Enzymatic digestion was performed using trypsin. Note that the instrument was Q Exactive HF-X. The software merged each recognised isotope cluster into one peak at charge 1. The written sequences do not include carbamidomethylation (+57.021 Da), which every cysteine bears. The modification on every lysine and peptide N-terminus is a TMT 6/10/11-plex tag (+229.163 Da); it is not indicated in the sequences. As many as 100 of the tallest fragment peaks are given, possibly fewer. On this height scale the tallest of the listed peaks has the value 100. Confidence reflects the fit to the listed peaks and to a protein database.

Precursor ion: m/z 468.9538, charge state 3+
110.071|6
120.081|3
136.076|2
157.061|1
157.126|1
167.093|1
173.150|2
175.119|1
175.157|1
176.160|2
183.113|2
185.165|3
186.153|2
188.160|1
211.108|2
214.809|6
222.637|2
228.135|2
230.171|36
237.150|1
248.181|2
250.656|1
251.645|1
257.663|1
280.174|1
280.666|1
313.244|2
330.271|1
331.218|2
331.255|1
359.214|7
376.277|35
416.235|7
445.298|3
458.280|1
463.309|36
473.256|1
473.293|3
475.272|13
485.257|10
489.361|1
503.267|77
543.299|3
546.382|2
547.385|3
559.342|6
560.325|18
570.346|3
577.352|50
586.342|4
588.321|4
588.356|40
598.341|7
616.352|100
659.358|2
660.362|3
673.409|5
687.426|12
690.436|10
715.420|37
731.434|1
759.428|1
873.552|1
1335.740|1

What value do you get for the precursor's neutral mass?
Take the m/z, subtract 1.00728, multiply what remains by 3, and you get 1403.840 Da.

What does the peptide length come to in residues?
9 amino acid residues.

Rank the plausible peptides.
EGSLVINSK (very high)

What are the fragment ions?
376.277 y1 | 463.309 y2 | 577.352 y3 | 690.436 y4 | 359.214 b1 | 416.235 b2 | 503.267 b3 | 616.352 b4 | 715.420 b5 | 445.298 y2-H2O | 559.342 y3-H2O | 560.325 y3-NH3 | 280.174 y3-H2O^2 | 280.666 y3-NH3^2 | 673.409 y4-NH3 | 485.257 b3-H2O | 598.341 b4-H2O | 331.218 a1 | 475.272 a3 | 588.356 a4 | 687.426 a5 | 228.135 internal IN | 230.171 cleaved tag

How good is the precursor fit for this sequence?
We calculate m/z 468.9536, so the error is +0.4 ppm.

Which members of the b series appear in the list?
b1, b2, b3, b4 and b5.

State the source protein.
FACT complex subunit SPT16 (SUPT16H, Q9Y5B9), residues 358 to 366.